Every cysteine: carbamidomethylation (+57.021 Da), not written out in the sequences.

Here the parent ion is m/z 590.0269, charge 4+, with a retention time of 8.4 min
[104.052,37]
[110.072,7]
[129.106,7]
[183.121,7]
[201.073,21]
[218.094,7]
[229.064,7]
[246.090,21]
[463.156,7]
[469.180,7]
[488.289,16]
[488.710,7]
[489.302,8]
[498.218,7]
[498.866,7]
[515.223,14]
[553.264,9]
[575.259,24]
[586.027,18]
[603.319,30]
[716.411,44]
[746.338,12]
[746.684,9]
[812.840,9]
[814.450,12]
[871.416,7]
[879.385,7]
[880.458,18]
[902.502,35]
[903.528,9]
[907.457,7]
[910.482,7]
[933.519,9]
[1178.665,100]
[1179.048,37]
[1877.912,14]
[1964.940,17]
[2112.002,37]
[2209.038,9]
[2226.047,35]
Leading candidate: MNFSHGSHEYHQSVIDNARK 0.90
Molecular formula: C100H149N33O32S
Calculated mass: 2356.0767 Da
Error: +0.8 ppm
Share of listed intensity explained: 53%
Cleavages seen: 8 of 19
Assignments: 716.411 = y(6), 1179.048 = precursor++, 104.052 = imm(M), 2112.002 = y(18), 2226.047 = y(19), 902.502 = y(8), 603.319 = y(5), 246.090 = b(2), 1964.940 = y(17), 488.289 = y(4), 1877.912 = y(16), 812.840 = b(14)-NH3++, 2209.038 = y(19)-NH3, 110.072 = imm(H), 218.094 = a(2), 229.064 = b(2)-NH3, 463.156 = b(4)-NH3

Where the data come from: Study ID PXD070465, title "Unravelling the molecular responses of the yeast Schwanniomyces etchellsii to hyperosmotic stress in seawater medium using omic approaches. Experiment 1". Proteolytic enzyme: trypsin. The instrument used was TripleTOF 6600+.